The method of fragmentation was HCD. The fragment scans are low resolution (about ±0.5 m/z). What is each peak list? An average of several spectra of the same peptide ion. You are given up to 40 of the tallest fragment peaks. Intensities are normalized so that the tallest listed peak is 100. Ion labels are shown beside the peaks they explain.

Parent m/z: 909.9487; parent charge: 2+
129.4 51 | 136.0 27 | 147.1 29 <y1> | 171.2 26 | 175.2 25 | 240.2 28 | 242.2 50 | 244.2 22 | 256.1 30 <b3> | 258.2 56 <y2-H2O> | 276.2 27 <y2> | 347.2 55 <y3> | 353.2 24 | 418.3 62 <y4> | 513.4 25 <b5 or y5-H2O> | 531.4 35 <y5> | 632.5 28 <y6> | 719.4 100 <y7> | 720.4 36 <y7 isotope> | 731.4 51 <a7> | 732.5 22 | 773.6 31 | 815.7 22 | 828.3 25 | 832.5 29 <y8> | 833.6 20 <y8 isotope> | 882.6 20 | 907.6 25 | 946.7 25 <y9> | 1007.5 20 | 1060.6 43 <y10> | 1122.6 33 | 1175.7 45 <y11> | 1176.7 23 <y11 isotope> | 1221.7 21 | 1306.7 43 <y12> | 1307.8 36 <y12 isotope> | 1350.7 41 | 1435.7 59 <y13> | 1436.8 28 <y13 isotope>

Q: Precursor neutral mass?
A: First m/z − 1.00728, then × 2: 1817.883 Da.

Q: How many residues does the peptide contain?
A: 17 residues long.

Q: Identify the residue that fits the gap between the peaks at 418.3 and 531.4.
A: Subtraction gives 113.1, which matches the residue mass of leucine or isoleucine (L/I) (113.1).

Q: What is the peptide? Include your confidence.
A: {"AAIQEMDNNISTLAAEK": "99%"}

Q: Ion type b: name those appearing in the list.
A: b3.

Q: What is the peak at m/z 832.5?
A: The identity of the m/z 832.5 peak is y8: the last 8 residues (ISTLAAEK), charge 1+.